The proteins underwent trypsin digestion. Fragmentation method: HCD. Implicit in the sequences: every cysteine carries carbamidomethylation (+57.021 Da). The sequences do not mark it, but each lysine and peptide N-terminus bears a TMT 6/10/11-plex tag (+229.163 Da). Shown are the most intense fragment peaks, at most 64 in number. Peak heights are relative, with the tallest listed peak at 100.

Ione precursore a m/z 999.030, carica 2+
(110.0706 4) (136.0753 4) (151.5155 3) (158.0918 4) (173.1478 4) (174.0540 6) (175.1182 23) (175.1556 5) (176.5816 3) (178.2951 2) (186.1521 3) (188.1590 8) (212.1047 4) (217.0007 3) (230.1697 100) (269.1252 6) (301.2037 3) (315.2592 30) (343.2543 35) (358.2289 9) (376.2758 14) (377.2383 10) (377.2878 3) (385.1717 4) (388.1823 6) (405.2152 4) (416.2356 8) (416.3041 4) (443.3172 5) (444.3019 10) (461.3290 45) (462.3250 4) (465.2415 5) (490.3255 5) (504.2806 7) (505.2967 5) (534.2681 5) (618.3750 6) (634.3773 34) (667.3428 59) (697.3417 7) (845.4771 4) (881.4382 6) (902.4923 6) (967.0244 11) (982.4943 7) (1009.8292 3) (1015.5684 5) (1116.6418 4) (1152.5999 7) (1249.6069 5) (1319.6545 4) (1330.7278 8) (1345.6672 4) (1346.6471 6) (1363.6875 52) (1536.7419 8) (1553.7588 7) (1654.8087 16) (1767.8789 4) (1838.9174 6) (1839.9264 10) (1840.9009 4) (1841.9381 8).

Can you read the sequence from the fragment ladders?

Charge 2+ and m/z 999.030 put the neutral mass of the precursor at 1996.045 Da.

Reading the y ions from the C-terminus, with water plus a proton (19.018) as the start:
y1 175.1182: +156.1004 = R
y3 405.2152: +230.0970 = a gap (could be E + T, or M + V, in either order)
y4 504.2806: +99.0654 = V
y5 667.3428: +163.0622 = Y
y7 881.4382: +214.0954 = a gap (could be D + V, in either order)
y8 982.4943: +101.0561 = T
y10 1152.5999: +170.1056 = a gap (could be A + V, or G + L/I, in either order)
y12 1363.6875: +211.0876 = a gap (could be N + P, in either order)
y13 1553.7588: +190.0713 = W(+3.99)
y14 1654.8087: +101.0499 = T
Last y ion to MH+: 342.24 = L/I with the terminal +229.16

b ions: N-terminus first, starting mass one proton (1.007):
b1 343.2543: +342.2470 = L/I with the terminal +229.16
b2 444.3019: +101.0476 = T
b3 634.3773: +190.0754 = W(+3.99)
b5 845.4771: +211.0998 = a gap (could be N + P, in either order)
b6 902.4923: +57.0152 = G
b7 1015.5684: +113.0761 = L/I
b? 1330.7278: +315.1594 = a gap of unknown composition

The steps fix LTW(kyn)[gap 211.0998]GLT[gap 214.0954]YV[gap 230.0970]R, where a mass stands for residues that they leave open. Mass does not tell L from I, so L stands for either.

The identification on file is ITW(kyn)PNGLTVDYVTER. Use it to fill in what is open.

211.0998: PN, 211.096 by calculation
214.0954: VD, 214.095 by calculation
230.0970: TE, 230.090 by calculation
Calculated mass 1996.047 Da; observed 1996.045 Da.

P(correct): 0.90
Identified fragments: 175.1182 (y1); 405.2152 (y3); 504.2806 (y4); 667.3428 (y5); 881.4382 (y7); 982.4943 (y8); 1152.5999 (y10); 1363.6875 (y12); 1553.7588 (y13); 1654.8087 (y14); 343.2543 (b1); 444.3019 (b2); 634.3773 (b3); 845.4771 (b5); 902.4923 (b6); 1015.5684 (b7); 1116.6418 (b8); 1330.7278 (b10); 158.0918 (y1-NH3); 388.1823 (y3-NH3); 1249.6069 (y11-NH3); 1345.6672 (y12-H2O); 1346.6471 (y12-NH3); 1536.7419 (y13-NH3); 315.2592 (a1); 416.3041 (a2); 212.1047 (int PN); 269.1252 (int PNG); 136.0753 (imm(Y)); 230.1697 (intact tag)